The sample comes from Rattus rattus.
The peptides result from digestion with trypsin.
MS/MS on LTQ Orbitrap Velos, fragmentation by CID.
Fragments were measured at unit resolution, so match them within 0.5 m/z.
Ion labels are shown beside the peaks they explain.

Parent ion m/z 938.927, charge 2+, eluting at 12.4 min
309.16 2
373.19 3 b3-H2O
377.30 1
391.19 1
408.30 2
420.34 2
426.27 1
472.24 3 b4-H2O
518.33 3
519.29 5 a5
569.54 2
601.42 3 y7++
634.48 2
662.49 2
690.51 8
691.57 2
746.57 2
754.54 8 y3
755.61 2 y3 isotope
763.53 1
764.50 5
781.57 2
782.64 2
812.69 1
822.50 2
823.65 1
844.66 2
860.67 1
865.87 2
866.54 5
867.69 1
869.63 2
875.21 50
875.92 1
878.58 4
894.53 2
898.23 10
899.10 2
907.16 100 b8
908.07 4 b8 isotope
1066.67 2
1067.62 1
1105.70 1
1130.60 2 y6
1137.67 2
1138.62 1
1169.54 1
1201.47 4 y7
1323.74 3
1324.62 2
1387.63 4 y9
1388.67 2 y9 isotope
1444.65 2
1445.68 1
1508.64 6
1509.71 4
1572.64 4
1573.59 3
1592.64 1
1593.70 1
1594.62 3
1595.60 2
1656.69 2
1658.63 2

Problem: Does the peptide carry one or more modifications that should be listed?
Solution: Yep: acetylation on the N-terminus, oxidation on M1, carbamidomethylation on C8, oxidation on M11 and an iTRAQ 8-plex tag on K12.

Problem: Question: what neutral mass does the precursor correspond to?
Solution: By the relation M = (m/z − 1.00728) × 2, M is 1875.839 Da.

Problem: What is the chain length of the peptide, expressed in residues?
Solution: Residues: 13.

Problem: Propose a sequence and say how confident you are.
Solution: [+42.0106]-M[+15.9949]NSVGEAC[+57.0215]TDM[+15.9949]K[+304.2054]R
Confidence: very high, 99%
Alternative assignments: none

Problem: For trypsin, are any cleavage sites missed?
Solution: Missed after K12; count 1.

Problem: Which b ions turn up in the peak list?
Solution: b8.